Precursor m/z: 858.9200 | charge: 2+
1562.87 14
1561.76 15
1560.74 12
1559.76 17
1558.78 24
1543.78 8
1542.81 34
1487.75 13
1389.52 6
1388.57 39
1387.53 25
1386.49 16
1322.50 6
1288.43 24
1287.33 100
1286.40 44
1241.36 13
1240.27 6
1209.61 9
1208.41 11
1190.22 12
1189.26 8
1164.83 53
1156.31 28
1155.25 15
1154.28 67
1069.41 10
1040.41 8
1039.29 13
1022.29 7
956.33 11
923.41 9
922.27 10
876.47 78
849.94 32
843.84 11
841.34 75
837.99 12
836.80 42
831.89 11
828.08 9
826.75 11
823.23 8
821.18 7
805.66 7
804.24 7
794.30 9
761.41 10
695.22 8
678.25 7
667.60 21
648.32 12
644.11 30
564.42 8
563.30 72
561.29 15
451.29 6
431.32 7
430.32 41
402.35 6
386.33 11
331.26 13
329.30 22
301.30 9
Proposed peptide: [TMT6plex]-TVMSLDYDSVSDR
Reliability: very strong, 99%
Share of listed intensity explained: 59%; Bonds covered: 10 of 12; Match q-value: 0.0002; Source protein: Low-density lipoprotein receptor-related protein 2 (LRP2, P98164); Observed mass: 1715.825 Da; Residues whose order the peaks leave open: V10-D12
Peak assignments: 563.30 (y5) | 678.25 (y6 +D) | 841.34 (y7 +Y) | 956.33 (y8 +D) | 1069.41 (y9 +L) | 1156.31 (y10 +S) | 1287.33 (y11 +M) | 644.11 (y11++) | 1386.49 (y12 +V) | 331.26 (b1 +[TMT6plex]-T) | 430.32 (b2 +V) | 561.29 (b3 +M) | 648.32 (b4 +S) | 761.41 (b5 +L) | 876.47 (b6 +D) | 1039.29 (b7 +Y) | 1154.28 (b8 +D) | 1241.36 (b9 +S) | 1542.81 (b12 +VSD) | 823.23 (y7-H2O) | 1322.50 (b10-H2O) | 402.35 (a2) | 849.94 (prec-H2O++) | 431.32 (b2 iso1) | 564.42 (y5 iso1) | 1040.41 (b7 iso1) | 1155.25 (b8 iso1) | 1288.43 (y11 iso1) | 1543.78 (b12 iso1)

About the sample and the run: Biological source: Homo sapiens. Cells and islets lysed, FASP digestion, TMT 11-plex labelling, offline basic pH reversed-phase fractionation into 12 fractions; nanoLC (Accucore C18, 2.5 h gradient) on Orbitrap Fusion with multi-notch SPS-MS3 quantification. Sample details: run type: fraction series; material: hiPSC-derived pancreatic endocrine cells and adult pancreatic islets (mixed in TMT pool); extract: basic pH reversed-phase peptide fraction. Proteolytic enzyme: trypsin. Mass spectrometer: Orbitrap Fusion. Fragmentation method: CID. Expect fragment mass errors of up to 0.5 m/z.